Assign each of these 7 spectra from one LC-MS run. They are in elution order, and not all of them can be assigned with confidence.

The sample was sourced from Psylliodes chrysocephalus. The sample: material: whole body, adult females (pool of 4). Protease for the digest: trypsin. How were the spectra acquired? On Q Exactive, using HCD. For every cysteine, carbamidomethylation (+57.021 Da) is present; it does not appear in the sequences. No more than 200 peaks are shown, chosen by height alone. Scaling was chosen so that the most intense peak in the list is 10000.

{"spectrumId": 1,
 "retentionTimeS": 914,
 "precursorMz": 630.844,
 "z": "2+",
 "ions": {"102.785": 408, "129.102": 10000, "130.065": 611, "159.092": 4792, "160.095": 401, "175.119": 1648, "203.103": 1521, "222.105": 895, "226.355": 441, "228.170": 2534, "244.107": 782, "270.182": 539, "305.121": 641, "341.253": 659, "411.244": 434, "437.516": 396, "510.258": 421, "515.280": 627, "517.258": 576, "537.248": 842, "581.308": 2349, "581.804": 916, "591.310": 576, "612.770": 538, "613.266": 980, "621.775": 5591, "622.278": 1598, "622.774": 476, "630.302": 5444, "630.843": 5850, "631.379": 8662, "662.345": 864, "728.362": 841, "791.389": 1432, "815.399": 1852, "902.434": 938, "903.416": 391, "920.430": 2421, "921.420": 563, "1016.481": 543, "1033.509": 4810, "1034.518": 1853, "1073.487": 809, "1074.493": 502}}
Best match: VKLEEAGNATTK
ID confidence: 98%
Next best: -
Bonds covered: 6 of 11
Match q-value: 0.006
Precursor neutral mass: 1259.673 Da
Ion assignments: 129.102 = y1-H2O | 228.170 = b2 | 341.253 = b3 | 517.258 = y10++ | 581.308 = y11++ | 591.310 = y6 | 630.843 = p++ | 662.345 = y7 | 791.389 = y8 | 903.416 = y9-NH3 | 920.430 = y9 | 1016.481 = y10-NH3 | 1033.509 = y10 | 1034.518 = y10 13C

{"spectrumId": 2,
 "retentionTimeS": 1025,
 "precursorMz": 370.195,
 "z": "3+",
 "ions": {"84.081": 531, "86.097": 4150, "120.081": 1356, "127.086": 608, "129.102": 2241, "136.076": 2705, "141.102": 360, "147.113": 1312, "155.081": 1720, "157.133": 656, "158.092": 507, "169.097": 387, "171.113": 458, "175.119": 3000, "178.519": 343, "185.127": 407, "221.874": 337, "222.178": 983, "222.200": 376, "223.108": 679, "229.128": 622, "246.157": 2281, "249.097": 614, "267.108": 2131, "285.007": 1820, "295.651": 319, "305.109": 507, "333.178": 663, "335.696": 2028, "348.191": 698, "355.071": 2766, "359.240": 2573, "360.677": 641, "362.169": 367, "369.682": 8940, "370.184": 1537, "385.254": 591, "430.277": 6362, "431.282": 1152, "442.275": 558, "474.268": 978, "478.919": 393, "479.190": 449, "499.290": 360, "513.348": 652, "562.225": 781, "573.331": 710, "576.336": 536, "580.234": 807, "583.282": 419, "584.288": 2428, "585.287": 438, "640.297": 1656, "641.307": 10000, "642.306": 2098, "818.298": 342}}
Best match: EHPDTVALAR
ID confidence: 98%
Next best: -
Bonds covered: 7 of 9
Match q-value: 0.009
Precursor neutral mass: 1107.563 Da
Ion assignments: 86.097 = imm L/I | 158.092 = y1-NH3 | 175.119 = y1 | 229.128 = y2-NH3 | 246.157 = y2 | 249.097 = b2-H2O | 267.108 = b2 | 359.240 = y3 | 430.277 = y4 | 431.282 = y4 13C | 479.190 = b4 | 562.225 = b5-H2O | 580.234 = b5

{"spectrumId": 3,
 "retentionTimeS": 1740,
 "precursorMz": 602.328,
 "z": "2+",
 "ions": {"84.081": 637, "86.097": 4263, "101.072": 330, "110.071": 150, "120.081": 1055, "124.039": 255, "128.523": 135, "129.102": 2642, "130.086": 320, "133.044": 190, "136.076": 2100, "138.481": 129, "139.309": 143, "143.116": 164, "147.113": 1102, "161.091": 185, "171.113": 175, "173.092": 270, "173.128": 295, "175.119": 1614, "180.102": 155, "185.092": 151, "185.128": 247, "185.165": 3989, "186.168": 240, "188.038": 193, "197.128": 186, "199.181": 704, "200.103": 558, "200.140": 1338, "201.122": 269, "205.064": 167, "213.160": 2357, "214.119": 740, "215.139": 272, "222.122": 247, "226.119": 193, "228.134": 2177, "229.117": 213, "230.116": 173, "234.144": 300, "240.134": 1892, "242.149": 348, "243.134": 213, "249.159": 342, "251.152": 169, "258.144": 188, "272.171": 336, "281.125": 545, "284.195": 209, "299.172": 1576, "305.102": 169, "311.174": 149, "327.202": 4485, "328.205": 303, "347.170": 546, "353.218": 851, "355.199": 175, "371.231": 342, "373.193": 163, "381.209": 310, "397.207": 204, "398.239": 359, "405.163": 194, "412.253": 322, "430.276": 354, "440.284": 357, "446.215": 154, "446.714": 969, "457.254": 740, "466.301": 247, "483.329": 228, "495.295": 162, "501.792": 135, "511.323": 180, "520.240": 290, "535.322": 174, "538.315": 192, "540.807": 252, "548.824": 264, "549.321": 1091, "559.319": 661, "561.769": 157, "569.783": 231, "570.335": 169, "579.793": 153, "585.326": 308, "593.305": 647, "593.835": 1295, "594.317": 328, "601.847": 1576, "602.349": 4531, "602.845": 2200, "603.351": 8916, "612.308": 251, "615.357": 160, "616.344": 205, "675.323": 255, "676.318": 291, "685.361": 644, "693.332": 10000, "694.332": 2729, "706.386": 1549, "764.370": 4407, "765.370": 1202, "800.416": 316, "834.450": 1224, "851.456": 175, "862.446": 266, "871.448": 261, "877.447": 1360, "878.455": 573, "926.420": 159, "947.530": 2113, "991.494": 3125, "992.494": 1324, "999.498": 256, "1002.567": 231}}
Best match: LVNLAPSNGYR
ID confidence: 65%
Next best: -
Precursor neutral mass: 1202.641 Da
Ion assignments: 86.097 = imm L/I | 136.076 = imm Y | 175.119 = y1 | 185.092 = PS internal | 185.128 = LA internal | 185.165 = a2 | 186.168 = a2 13C | 200.140 = NL-CO internal | 213.160 = b2 | 214.119 = VN internal | 228.134 = NL internal | 299.172 = NLA internal | 327.202 = b3 | 328.205 = b3 13C | 347.170 = y6++ | 398.239 = VNLA internal | 440.284 = b4 | 483.329 = a5 | 511.323 = b5 | 675.323 = y6-H2O | 693.332 = y6 | 694.332 = y6 13C | 764.370 = y7 | 765.370 = y7 13C | 877.447 = y8 | 878.455 = y8 13C | 991.494 = y9 | 992.494 = y9 13C
Probable co-eluting peptide: EKLQFEIAAR (2+), giving 258.144 = b2 | 371.231 = b3 | 430.276 = y4 | 559.319 = y5 | 706.386 = y6 | 834.450 = y7 | 947.530 = y8

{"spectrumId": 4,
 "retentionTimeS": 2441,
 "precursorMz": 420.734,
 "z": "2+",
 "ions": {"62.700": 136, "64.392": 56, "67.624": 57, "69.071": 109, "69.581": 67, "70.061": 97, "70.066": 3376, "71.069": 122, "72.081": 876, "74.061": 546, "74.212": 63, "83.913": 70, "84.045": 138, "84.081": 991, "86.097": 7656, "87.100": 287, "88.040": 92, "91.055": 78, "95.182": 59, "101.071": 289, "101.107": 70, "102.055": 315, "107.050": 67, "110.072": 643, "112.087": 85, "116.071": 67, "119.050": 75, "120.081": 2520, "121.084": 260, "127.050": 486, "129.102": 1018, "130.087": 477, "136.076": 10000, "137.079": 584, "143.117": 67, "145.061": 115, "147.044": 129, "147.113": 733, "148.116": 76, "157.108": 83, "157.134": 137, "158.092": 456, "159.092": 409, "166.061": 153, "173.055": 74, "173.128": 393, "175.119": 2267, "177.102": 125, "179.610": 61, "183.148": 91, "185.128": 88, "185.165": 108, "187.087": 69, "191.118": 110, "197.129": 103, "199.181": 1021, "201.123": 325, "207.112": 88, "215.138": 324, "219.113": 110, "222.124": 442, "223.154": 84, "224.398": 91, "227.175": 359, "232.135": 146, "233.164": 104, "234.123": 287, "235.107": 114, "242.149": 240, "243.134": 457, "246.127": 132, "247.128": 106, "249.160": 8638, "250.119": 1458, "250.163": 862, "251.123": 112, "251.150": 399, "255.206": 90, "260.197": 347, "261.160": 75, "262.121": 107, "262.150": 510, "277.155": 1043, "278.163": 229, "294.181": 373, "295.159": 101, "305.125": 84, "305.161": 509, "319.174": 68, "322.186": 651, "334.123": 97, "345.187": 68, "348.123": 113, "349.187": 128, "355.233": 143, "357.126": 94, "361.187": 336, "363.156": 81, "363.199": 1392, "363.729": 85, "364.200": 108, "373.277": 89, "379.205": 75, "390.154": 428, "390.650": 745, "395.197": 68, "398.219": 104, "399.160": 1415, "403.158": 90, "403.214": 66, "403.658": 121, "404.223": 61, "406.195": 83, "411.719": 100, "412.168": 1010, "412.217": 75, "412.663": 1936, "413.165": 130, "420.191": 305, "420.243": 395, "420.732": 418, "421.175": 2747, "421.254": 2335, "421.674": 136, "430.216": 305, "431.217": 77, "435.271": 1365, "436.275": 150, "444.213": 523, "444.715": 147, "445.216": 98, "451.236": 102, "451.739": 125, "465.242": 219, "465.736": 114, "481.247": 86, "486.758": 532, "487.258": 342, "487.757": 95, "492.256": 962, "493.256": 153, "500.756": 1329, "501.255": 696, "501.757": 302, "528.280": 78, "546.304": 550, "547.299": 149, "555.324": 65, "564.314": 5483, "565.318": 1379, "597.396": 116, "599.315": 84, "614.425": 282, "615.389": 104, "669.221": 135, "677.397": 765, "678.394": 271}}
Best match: unidentified
Precursor neutral mass: 839.453 Da

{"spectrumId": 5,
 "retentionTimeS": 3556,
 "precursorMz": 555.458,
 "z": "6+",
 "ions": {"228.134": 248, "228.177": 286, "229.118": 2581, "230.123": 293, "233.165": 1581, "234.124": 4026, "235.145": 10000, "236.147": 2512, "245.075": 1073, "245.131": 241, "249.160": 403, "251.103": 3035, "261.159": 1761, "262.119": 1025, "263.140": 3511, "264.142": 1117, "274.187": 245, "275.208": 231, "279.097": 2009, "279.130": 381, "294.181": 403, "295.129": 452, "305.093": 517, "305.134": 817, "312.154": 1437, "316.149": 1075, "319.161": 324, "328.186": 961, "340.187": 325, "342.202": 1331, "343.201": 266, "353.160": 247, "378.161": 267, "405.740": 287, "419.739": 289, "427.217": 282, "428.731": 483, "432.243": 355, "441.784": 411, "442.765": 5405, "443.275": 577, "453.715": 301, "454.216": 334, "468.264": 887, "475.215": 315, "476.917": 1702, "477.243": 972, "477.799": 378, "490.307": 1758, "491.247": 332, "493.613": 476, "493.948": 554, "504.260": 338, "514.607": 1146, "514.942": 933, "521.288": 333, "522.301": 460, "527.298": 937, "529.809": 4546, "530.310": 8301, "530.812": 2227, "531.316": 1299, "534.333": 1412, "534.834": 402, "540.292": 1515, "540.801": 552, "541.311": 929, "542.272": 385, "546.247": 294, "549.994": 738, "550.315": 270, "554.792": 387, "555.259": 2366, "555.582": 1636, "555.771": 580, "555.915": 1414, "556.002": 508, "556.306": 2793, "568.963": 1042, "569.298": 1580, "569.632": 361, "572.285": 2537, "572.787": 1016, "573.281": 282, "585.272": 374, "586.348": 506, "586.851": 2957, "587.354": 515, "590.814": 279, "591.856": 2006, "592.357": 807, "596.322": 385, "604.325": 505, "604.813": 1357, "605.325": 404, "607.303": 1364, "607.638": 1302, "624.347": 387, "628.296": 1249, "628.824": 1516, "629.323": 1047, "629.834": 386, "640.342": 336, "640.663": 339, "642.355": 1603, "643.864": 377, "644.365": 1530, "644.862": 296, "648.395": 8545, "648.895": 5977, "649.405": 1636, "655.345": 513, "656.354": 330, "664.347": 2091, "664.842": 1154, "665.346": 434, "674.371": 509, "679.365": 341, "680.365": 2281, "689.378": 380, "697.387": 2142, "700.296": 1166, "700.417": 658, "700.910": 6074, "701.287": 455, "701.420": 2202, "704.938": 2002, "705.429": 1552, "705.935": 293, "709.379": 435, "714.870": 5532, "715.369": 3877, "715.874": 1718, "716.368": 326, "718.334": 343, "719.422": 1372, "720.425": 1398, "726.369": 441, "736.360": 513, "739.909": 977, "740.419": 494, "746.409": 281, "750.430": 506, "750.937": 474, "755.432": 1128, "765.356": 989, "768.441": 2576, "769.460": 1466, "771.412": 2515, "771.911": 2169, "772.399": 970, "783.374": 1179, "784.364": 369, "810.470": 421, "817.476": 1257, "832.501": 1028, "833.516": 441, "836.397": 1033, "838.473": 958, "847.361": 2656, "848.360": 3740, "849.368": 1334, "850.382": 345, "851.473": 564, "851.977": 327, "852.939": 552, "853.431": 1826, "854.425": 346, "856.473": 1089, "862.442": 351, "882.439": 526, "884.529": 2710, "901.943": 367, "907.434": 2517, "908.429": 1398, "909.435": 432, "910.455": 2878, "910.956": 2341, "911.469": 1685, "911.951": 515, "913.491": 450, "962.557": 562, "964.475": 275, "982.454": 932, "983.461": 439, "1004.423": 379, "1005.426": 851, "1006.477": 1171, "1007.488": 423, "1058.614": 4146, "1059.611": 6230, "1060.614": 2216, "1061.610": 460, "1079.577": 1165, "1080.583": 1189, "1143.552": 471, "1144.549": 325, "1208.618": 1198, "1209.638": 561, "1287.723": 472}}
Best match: no peptide assigned
Precursor neutral mass: 3326.704 Da

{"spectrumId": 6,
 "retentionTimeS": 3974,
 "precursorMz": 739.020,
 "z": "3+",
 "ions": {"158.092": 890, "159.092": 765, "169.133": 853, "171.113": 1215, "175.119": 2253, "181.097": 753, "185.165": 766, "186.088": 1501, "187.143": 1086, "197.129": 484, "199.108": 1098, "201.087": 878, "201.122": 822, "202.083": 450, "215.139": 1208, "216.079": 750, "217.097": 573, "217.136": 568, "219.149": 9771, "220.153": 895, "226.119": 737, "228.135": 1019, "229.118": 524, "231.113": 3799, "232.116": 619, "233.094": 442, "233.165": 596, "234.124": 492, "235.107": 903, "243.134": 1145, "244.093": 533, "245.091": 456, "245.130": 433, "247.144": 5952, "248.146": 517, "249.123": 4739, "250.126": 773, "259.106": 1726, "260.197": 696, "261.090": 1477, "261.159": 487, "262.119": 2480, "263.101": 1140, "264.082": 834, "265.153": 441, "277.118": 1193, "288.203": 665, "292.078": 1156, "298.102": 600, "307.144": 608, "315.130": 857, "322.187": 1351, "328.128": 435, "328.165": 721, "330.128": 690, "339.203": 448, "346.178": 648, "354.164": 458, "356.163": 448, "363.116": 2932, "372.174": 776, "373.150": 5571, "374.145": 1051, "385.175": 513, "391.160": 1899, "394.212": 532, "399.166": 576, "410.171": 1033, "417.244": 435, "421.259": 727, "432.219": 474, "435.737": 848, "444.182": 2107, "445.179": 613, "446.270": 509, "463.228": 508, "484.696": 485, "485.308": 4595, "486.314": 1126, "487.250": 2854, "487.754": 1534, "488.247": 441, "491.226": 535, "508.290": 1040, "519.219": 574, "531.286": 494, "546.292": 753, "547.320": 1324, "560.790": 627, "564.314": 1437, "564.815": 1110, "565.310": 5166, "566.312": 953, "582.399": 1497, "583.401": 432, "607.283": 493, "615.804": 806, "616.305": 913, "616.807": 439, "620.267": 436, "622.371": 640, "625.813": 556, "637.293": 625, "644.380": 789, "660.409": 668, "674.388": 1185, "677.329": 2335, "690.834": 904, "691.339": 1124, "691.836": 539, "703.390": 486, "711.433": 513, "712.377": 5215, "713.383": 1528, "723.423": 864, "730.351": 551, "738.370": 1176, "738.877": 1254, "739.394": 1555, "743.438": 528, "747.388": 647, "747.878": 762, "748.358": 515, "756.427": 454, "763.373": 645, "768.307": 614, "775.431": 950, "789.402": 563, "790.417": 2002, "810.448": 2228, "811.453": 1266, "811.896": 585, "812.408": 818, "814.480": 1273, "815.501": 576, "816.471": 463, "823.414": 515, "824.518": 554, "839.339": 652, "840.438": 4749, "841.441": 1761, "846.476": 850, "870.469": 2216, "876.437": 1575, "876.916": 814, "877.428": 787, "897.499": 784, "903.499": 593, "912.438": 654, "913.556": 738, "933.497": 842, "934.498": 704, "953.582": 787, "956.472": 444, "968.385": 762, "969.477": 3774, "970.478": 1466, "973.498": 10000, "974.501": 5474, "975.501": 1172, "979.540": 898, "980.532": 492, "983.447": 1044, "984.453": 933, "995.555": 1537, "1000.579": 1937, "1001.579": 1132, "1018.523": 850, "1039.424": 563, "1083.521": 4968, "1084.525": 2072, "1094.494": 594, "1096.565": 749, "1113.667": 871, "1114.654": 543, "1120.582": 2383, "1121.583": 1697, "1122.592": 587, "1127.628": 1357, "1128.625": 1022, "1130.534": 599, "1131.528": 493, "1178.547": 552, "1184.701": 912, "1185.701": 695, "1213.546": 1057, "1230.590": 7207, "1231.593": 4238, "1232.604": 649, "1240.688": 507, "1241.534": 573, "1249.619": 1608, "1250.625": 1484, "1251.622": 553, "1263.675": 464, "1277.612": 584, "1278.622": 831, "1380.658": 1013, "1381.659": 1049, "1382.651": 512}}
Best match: no peptide assigned
Precursor neutral mass: 2214.038 Da

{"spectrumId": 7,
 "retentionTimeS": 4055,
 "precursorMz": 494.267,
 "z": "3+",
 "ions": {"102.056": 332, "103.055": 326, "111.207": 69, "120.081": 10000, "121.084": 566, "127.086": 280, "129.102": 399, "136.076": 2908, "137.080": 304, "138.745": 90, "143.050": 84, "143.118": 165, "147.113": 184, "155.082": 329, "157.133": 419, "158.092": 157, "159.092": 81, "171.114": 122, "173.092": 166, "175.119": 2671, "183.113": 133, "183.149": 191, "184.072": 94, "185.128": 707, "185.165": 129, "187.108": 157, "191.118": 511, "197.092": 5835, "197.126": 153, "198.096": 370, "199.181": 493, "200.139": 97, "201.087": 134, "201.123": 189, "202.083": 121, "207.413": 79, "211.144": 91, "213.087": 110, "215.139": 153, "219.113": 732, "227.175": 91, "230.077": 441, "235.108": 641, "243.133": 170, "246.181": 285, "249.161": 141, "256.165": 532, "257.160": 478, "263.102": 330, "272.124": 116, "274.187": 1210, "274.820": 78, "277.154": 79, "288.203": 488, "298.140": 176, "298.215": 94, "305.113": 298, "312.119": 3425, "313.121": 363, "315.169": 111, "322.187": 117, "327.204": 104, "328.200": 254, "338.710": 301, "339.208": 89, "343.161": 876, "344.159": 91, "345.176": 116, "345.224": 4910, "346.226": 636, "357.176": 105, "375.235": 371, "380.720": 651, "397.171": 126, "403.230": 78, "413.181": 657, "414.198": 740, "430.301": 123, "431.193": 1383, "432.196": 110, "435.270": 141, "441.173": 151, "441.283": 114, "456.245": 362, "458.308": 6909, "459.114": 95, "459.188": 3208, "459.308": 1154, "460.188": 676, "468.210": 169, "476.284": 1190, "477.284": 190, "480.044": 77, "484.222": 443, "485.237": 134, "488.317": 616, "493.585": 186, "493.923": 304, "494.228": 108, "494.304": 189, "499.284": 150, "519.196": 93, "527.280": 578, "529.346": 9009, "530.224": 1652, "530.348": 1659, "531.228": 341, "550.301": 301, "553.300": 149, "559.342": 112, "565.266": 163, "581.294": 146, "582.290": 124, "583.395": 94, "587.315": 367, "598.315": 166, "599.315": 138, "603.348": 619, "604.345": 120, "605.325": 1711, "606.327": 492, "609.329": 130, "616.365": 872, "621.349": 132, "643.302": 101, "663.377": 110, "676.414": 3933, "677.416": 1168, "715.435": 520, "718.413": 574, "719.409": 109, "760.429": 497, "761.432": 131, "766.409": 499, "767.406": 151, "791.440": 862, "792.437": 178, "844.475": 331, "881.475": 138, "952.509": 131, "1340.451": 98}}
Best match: no peptide assigned
Precursor neutral mass: 1479.779 Da